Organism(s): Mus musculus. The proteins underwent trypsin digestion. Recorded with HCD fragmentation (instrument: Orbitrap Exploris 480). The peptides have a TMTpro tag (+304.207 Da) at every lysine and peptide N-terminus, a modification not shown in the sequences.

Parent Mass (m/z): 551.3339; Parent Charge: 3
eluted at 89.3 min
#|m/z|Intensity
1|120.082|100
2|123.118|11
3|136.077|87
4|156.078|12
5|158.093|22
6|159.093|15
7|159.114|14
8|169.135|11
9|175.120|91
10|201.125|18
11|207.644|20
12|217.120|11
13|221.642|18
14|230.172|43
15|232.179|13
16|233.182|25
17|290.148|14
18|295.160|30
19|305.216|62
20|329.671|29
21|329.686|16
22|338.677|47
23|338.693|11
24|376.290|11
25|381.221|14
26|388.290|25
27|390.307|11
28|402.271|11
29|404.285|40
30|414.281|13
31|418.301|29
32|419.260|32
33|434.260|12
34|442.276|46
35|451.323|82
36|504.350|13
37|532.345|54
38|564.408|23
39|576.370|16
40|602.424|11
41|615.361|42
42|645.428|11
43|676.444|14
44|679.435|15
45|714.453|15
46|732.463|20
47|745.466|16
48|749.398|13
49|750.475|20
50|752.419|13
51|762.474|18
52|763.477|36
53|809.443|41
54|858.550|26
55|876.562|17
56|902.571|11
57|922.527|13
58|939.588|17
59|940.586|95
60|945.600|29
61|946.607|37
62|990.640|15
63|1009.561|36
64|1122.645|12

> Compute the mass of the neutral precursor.
The m/z less the proton mass (1.00728), all multiplied by 3, is 1650.980 Da.

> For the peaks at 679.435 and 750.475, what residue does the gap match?
Spacing 71.040 -> alanine (A), residue mass 71.037.

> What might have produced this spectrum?
HM[Oxidation]SLLADLK - almost certain, 98%

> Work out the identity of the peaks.
221.642 = b(1) 2+, 295.160 = b(2) 2+, 305.216 = whole tag, 329.671 = b(3)-H2O 2+, 338.677 = b(3) 2+, 414.281 = a(1), 442.276 = b(1), 451.323 = y(1), 532.345 = y(7) 2+, 564.408 = y(2), 679.435 = y(3), 732.463 = y(4)-H2O, 750.475 = y(4)